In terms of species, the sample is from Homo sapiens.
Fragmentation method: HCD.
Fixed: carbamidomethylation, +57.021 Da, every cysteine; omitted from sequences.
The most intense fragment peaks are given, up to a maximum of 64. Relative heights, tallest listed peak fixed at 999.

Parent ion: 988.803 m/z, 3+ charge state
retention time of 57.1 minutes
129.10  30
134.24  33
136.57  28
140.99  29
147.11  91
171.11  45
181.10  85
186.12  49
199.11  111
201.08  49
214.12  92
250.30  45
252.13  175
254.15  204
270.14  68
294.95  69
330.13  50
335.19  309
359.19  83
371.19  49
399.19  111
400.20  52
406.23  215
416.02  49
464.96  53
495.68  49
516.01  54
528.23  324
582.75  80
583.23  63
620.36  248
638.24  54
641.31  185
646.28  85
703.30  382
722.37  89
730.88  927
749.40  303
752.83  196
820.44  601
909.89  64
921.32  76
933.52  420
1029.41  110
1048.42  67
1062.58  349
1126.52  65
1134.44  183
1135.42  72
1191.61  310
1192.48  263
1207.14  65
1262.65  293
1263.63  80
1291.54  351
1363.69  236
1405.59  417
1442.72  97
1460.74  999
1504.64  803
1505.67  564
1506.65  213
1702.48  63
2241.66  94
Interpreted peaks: 129.10 y_1-H2O, 147.11 y_1, 171.11 internal PT-CO, 181.10 internal PT-H2O, 186.12 internal VN-CO, 199.11 internal PT, 201.08 internal AE, 214.12 internal VN, 252.13 internal PTA-H2O, 254.15 b_3-H2O, 270.14 internal PTA, 330.13 internal AEE, 335.19 y_3, 359.19 b_4, 399.19 internal PTAE, 406.23 y_4, 528.23 internal PTAEE, 620.36 y_6, 641.31 internal PTAEEI, 646.28 b_12^2+, 703.30 b_13^2+, 722.37 y_14-NH3^2+, 730.88 y_14^2+, 749.40 y_7, 752.83 b_14^2+, 820.44 y_8, 933.52 y_9, 1029.41 b_10, 1062.58 y_10, 1191.61 y_11, 1192.48 b_11, 1262.65 y_12, 1291.54 b_12, 1363.69 y_13, 1405.59 b_13, 1442.72 y_14-H2O, 1460.74 y_14, 1504.64 b_14
Peptide candidates:
1. ASISSEDSHDYVNVPTAEEIAETLASTK 0.99
Mods: none
Elemental formula: C125H198N32O51
Neutral mass: 2963.387 Da